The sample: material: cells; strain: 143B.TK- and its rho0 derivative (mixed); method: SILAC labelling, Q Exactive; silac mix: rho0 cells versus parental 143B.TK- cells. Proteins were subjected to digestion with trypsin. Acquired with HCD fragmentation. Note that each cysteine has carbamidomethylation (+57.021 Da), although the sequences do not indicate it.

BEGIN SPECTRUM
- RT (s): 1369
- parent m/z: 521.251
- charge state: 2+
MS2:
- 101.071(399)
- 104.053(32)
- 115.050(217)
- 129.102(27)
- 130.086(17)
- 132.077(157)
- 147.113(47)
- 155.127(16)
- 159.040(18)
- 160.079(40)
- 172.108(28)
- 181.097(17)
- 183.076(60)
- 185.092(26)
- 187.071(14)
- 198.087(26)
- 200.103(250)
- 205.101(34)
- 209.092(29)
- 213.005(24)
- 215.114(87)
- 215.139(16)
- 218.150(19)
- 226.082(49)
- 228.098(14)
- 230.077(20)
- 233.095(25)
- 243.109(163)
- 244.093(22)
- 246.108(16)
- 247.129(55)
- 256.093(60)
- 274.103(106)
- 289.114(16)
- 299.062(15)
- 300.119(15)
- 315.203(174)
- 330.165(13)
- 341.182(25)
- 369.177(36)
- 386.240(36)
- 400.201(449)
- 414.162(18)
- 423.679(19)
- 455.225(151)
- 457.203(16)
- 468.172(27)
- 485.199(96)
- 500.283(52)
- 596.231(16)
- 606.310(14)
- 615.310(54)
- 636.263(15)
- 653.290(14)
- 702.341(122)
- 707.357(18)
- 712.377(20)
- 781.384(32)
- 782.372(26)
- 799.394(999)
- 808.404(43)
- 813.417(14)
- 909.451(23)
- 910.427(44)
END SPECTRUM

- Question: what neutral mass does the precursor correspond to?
  1040.487 Da; that is (m/z − 1.00728) times 2.

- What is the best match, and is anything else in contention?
  (+43.01)-AQPSDNAPAK
How sure: 99%

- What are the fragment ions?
    147.113 y1 +K
  218.150 y2 +A
  315.203 y3 +P
  386.240 y4 +A
  500.283 y5 +N
  615.310 y6 +D
  702.341 y7 +S
  799.394 y8 +P
  400.201 y8²⁺
  115.050 b1 +(+43.01)-A
  243.109 b2 +Q
  129.102 y1-H2O
  130.086 y1-NH3
  781.384 y8-H2O
  782.372 y8-NH3
  910.427 y9-NH3
  455.225 y9-H2O²⁺
  226.082 b2-NH3
  215.114 a2
  185.092 int. PS
  230.077 int. DN
  300.119 int. PSD
  414.162 int. PSDN
  485.199 int. PSDNA
  101.071 imm(Q)